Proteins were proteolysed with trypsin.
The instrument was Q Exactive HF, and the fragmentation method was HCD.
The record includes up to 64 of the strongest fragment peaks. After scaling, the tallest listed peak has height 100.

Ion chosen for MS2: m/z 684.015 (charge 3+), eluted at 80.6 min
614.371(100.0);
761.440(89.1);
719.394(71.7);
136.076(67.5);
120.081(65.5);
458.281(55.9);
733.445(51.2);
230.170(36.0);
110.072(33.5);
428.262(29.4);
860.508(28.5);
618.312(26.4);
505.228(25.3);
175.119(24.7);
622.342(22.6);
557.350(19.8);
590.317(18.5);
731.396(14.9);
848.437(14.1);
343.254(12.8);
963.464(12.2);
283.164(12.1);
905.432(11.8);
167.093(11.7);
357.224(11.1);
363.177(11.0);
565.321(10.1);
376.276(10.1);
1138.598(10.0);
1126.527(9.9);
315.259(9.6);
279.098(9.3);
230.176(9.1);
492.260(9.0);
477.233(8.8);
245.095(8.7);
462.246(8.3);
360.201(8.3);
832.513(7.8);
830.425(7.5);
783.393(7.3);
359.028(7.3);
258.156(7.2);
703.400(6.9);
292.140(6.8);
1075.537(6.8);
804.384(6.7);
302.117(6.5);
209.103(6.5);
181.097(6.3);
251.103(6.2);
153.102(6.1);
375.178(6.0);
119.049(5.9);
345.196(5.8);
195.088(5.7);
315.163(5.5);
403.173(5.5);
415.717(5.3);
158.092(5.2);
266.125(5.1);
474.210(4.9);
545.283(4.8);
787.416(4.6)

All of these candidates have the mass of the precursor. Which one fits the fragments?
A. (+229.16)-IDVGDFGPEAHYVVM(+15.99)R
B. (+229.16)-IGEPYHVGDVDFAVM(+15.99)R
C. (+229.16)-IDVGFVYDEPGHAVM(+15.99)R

Answer: C ((+229.16)-IDVGFVYDEPGHAVM(+15.99)R). The number of matched b and y ions is 5 for A, 3 for B and 11 for C.

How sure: 99%
Assignments: 175.119 -> y1 | 492.260 -> y4 | 315.163 -> y5^2+ | 783.393 -> y7 | 343.254 -> b1 | 458.281 -> b2 | 557.350 -> b3 | 614.371 -> b4 | 761.440 -> b5 | 860.508 -> b6 | 1138.598 -> b8 | 158.092 -> y1-NH3 | 258.156 -> y2-CH4SO | 357.224 -> y3-CH4SO | 428.262 -> y4-CH4SO | 565.321 -> y5-CH4SO | 283.164 -> y5-CH4SO^2+ | 622.342 -> y6-CH4SO | 719.394 -> y7-CH4SO | 848.437 -> y8-CH4SO | 963.464 -> y9-CH4SO | 505.228 -> y9-H2O^2+ | 1126.527 -> y10-CH4SO | 315.259 -> a1 | 733.445 -> a5 | 832.513 -> a6 | 167.093 -> int. GH-CO | 195.088 -> int. GH | 209.103 -> int. HA | 251.103 -> int. YD-CO | 266.125 -> int. GHA | 279.098 -> int. YD | 292.140 -> int. PGH | 363.177 -> int. PGHA | 462.246 -> int. PGHAV | 110.072 -> imm H | 120.081 -> imm F | 136.076 -> imm Y | 230.170 -> whole tag